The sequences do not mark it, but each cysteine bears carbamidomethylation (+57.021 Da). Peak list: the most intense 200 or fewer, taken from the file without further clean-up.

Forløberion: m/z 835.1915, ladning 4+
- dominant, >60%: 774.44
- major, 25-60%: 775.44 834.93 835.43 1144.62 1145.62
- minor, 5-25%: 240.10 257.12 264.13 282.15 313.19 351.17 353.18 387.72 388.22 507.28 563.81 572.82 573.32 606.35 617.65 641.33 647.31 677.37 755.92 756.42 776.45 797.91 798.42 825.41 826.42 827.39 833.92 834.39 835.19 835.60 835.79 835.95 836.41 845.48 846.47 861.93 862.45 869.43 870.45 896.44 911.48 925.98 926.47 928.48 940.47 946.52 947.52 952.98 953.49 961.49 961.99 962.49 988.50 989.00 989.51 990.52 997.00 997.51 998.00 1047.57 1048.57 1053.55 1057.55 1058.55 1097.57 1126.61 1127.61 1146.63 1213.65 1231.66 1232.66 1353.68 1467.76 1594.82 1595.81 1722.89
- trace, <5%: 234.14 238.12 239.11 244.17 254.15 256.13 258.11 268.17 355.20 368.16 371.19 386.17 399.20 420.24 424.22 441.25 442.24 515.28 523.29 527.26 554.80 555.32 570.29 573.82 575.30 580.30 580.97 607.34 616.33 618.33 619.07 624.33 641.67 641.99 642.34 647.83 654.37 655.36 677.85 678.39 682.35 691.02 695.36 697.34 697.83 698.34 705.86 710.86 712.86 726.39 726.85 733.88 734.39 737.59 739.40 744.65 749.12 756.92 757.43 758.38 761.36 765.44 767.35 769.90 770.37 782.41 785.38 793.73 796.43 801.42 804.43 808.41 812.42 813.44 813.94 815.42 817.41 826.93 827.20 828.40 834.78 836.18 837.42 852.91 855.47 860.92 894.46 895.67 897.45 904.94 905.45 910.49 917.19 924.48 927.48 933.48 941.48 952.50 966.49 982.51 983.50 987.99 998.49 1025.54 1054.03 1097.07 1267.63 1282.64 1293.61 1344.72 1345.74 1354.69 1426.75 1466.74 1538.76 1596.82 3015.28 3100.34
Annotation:
234.14 → y2
420.24 → y4
507.28 → y5
606.35 → y6
774.44 → y8
387.72 → y8²⁺
845.48 → y9
946.52 → y10
1047.57 → y11
1144.62 → y12
572.82 → y12²⁺
1231.66 → y13
616.33 → y13²⁺
1344.72 → y14
313.19 → b3
441.25 → b4
570.29 → b5
698.34 → b6
827.39 → b7
940.47 → b8
1353.68 → b11
1466.74 → b12
733.88 → b12²⁺
1594.82 → b13
797.91 → b13²⁺
1722.89 → b14
861.93 → b14²⁺
925.98 → b15²⁺
961.49 → b16²⁺
997.00 → b17²⁺
1053.55 → b18²⁺
1097.07 → b19²⁺
756.42 → y8-H2O
515.28 → y11-H2O²⁺
1126.61 → y12-H2O
563.81 → y12-H2O²⁺
1213.65 → y13-H2O
424.22 → b4-NH3
952.50 → b16-H2O²⁺
952.98 → b16-NH3²⁺
987.99 → b17-H2O²⁺
988.50 → b17-NH3²⁺
240.10 → int. QE-H2O
257.12 → int. QQ
258.11 → int. QE
268.17 → int. PAV
353.18 → int. QEI-H2O
355.20 → int. PAVS
368.16 → int. QQE-H2O
371.19 → int. QEI
386.17 → int. QQE
399.20 → int. QQAA
388.22 → y8²⁺ iso1
573.32 → y12²⁺ iso1
573.82 → y12²⁺ iso2
734.39 → b12²⁺ iso1
757.43 → y8-H2O iso1
775.44 → y8 iso1
776.45 → y8 iso2
828.40 → b7 iso1
926.47 → b15²⁺ iso1
941.48 → b8 iso1
947.52 → y10 iso1
953.49 → b16-NH3²⁺ iso1
961.99 → b16²⁺ iso1
962.49 → b16²⁺ iso2
989.00 → b17-NH3²⁺ iso1
989.51 → b17-NH3²⁺ iso2
1048.57 → y11 iso1
1097.57 → b19²⁺ iso1
1127.61 → y12-H2O iso1
1145.62 → y12 iso1
1146.63 → y12 iso2
1232.66 → y13 iso1
1354.69 → b11 iso1
1595.81 → b13 iso1
1596.82 → b13 iso2
Hits:
* ALQQEQEIEQRLQQQAALSPTTAPAVSSVSK selected as M+1 - 90%
PTMs: none
Chemical formula: C141H238N42O51
Explained intensity: 58%
Cleavages seen: 23 of 30
Protein: Transcriptional repressor p66-beta (GATAD2B, Q8WXI9)
Residues: 468-498
Organism: Homo sapiens
Stretches of unproven order: A1-Q3, E9-R11, P24-A25, S28-V29, S30-K31

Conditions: Sample from Homo sapiens. Experimental condition: strain: U2OS; treatment: hydroxyurea; time: 24 h; extract: His10-SUMO-2 conjugate purification (denaturing). Proteins were digested with trypsin. Fragmentation mode: HCD.